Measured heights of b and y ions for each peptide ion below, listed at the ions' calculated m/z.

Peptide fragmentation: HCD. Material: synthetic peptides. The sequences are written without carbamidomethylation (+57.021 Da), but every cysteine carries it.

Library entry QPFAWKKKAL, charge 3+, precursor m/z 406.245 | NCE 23
(844.540,0.83%)(y7) (773.503,2.26%)(y6) (587.424,11.21%)(y5) (544.834,17.87%)(y9++)
(543.316,40.06%)(b9++) (507.798,0.83%)(b8++) (496.308,68.31%)(y8++) (459.329,12.85%)(y4)
(422.774,100.00%)(y7++) (387.255,27.73%)(y6++) (294.216,7.84%)(y5++) (230.168,0.88%)(y4++)
(203.139,5.23%)(y2) (132.102,9.05%)(y1)

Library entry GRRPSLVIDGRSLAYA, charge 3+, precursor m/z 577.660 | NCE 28
(965.505,8.84%)(y9) (852.421,19.18%)(y8) (737.394,43.70%)(y7) (681.375,3.87%)(y13++)
(554.316,37.45%)(b5) (532.790,4.84%)(y10++) (497.793,100.00%)(b9++) (440.280,14.40%)(b8++)
(383.738,10.00%)(b7++) (370.231,3.09%)(b3) (334.204,3.12%)(b6++) (277.662,2.89%)(b5++)
(253.118,12.35%)(y2) (185.619,4.26%)(b3++)

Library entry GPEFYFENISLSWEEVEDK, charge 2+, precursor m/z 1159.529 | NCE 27
(1887.865,20.59%)(y15) (1724.801,40.87%)(y14) (1577.733,33.69%)(y13) (1448.690,31.91%)(y12)
(1334.647,21.15%)(y11) (1221.563,100.00%)(y10) (1134.531,18.32%)(y9) (1097.494,21.18%)(b9)
(1021.447,46.48%)(y8) (934.415,18.60%)(y7) (870.367,9.63%)(b7) (748.336,10.24%)(y6)
(741.324,9.97%)(b6) (619.293,15.75%)(y5) (594.256,20.02%)(b5) (490.251,9.46%)(y4)
(431.193,18.21%)(b4) (391.182,22.79%)(y3) (284.124,24.10%)(b3) (262.140,9.05%)(y2)